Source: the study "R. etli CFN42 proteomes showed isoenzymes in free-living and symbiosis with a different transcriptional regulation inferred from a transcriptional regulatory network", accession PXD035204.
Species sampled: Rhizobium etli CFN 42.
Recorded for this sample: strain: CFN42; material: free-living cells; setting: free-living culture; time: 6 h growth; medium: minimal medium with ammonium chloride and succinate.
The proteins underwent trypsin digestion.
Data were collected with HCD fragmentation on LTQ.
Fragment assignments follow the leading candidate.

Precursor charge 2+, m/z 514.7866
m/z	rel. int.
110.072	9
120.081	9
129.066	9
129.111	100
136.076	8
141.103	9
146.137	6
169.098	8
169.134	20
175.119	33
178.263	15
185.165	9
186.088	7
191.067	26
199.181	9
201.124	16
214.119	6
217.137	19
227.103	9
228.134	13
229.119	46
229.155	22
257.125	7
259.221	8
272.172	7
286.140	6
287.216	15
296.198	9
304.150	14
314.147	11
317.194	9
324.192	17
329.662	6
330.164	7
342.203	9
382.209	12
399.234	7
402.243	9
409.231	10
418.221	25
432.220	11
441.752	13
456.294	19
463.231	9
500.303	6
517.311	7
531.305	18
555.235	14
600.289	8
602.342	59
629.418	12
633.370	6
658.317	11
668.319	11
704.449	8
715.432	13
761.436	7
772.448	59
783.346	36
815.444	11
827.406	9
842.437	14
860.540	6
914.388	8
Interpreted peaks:
| m/z | ion |
|---|---|
| 175.119 | y1 +R |
| 418.221 | y3 +GW |
| 531.305 | y4 +L |
| 602.342 | y5 +A |
| 715.432 | y6 +I |
| 772.448 | y7 +G |
| 129.066 | b2 +AG |
| 257.125 | b3 +Q |
| 314.147 | b4 +G |
Sequence: AGQGIALGWR
Match probability: 0.99
Formula: C46H73N15O12 | Theoretical neutral mass: 1027.5563 Da | Precursor error: +2.3 ppm | Explained intensity: 24% | Bond coverage: 7 of 9 | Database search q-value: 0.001 | From protein: Transcriptional regulator protein, LysR family (RHE_PF00387, Q2JYQ9) | Organism: Rhizobium etli | Observed mass: 1027.559 Da